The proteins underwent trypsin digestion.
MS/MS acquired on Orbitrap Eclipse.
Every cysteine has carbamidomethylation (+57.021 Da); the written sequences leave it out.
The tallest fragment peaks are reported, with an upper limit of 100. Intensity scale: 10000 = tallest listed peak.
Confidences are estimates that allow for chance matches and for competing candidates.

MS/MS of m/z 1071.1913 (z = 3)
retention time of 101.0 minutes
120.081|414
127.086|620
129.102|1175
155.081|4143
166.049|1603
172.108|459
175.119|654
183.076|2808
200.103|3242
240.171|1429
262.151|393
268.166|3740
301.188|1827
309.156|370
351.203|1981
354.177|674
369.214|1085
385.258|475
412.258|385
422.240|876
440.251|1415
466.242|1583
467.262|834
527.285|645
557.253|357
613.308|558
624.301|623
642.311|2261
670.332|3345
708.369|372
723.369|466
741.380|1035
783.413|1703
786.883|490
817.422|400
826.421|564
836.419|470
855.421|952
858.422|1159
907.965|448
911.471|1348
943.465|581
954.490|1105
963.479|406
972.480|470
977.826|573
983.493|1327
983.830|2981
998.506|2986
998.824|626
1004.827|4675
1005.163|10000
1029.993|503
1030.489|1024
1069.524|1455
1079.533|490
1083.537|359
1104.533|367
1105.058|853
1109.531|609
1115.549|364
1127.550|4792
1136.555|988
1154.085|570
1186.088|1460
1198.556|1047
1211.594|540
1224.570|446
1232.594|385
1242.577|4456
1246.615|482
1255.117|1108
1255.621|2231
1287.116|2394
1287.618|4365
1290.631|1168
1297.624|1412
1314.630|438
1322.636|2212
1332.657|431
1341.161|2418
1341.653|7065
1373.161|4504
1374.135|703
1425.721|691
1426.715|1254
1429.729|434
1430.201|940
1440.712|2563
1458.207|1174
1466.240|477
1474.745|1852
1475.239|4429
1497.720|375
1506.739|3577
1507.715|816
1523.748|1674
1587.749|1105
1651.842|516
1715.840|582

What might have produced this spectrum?
1. AQPGITASDVNVDEVKM[Oxidation]VVDESQLGFGFSR - 99%

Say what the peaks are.
ion	m/z
y1	175.119
y2	262.151
y4	466.242
y5	613.308
y6	670.332
y7	783.413
y8	911.471
y9	998.506
y10	1127.550
y11	1242.577
y12	1341.653
y13	1440.712
y14	1587.749
y15	1715.840
y15++	858.422
y16++	907.965
y17++	972.480
y18++	1029.993
y19++	1079.533
y20++	1136.555
y21++	1186.088
y23++	1287.116
y24++	1322.636
y25++	1373.161
y27++	1458.207
y28++	1506.739
y28+++	1004.827
b2	200.103
b4	354.177
b5	467.262
y10-H2O	1109.531
y11-H2O	1224.570
y14-CH4SO	1523.748
y15-CH4SO	1651.842
y15-CH4SO++	826.421
y17-H2O++	963.479
y21-CH4SO++	1154.085
y23-CH4SO++	1255.117
y24-CH4SO++	1290.631
y25-CH4SO++	1341.161
y28-CH4SO++	1474.745
y28-H2O++	1497.720
b2-NH3	183.076
b8-H2O	708.369
a2	172.108
internal-PG-CO	127.086
internal-PG	155.081
internal-PGI	268.166
internal-PGIT	369.214
internal-PGITA	440.251
internal-PGITAS	527.285
imm. F	120.081
y28+++ 13C	1005.163
y18++ 13C	1030.489
y23-CH4SO++ 13C	1255.621
y23++ 13C	1287.618
y28-CH4SO++ 13C	1475.239